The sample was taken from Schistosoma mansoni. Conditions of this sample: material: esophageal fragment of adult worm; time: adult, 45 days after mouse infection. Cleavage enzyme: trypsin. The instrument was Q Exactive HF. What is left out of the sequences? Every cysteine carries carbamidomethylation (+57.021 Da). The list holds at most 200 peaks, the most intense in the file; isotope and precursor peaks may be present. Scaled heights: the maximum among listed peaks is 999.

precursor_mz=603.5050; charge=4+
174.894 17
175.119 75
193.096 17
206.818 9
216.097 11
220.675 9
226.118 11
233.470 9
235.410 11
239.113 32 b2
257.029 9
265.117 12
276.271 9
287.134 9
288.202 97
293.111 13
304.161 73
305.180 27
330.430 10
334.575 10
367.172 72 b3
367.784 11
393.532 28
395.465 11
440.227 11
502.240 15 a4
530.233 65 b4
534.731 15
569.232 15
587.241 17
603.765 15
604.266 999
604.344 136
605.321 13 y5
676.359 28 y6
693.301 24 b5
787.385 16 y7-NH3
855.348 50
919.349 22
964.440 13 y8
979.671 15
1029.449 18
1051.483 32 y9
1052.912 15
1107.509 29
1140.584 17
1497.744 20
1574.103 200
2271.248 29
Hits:
* THQYYSQYECSCQATDNKK - 90%
PTMs: only the fixed ones; Elemental formula: C100H147N29O37S2; Calculated monoisotopic mass: 2409.9954 Da; Mass error: -1.9 ppm; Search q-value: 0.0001; Order not fixed by the main ion series: T1-H2, S6-C10, C12-Q13, T15-K19